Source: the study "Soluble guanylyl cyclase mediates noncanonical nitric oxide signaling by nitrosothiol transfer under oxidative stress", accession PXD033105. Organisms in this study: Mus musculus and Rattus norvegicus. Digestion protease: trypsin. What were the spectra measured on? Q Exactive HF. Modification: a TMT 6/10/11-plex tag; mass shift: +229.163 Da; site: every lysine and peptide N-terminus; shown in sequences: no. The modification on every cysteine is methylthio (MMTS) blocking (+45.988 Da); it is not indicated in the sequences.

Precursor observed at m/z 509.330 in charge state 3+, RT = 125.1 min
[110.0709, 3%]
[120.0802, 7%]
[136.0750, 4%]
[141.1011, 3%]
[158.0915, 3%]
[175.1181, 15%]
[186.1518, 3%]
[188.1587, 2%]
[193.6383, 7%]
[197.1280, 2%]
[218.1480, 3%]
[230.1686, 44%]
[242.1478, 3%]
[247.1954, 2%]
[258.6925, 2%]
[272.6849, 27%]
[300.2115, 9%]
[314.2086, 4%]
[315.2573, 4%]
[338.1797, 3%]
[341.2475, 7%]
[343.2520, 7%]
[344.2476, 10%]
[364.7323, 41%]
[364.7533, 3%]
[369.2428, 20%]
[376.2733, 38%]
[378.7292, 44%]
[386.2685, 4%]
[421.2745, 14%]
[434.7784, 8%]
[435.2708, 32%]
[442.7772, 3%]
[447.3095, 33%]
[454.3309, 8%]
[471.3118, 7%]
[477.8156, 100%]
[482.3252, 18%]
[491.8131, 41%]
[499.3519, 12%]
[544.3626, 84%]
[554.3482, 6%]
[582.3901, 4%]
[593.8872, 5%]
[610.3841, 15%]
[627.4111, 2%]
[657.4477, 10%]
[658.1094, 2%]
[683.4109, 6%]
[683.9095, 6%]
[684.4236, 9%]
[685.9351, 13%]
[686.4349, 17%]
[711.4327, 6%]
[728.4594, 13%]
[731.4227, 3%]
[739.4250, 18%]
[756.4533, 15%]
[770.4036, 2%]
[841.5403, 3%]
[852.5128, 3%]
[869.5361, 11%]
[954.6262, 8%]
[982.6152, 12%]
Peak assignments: 544.3626 (y3), 378.7292 (b4^2+), 230.1686 (intact tag), 491.8131 (b6^2+), 376.2733 (y1), 447.3095 (y2), 435.2708 (b5^2+), 272.6849 (y3^2+), 482.3252 (b2-NH3), 739.4250 (b4-NH3), 756.4533 (b4), 610.3841 (b3-NH3), 728.4594 (a4), 982.6152 (b6), 499.3519 (b2), 869.5361 (b5), 657.4477 (y4), 954.6262 (a6), 193.6383 (b1^2+), 314.2086 (b3^2+), 386.2685 (b1), 852.5128 (b5-NH3), 841.5403 (a5), 242.1478 (LQ internal), 627.4111 (b3)
Likeliest peptide: RLQELLPAK - confident, 99%
Modified residues: only the fixed ones; Matched intensity: 57%; Bonds covered: 8 of 8; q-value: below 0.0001; From protein: Vitamin K-dependent gamma-carboxylase (Ggcx, O88496); Position in protein: 326-334; Observed mass: 1524.968 Da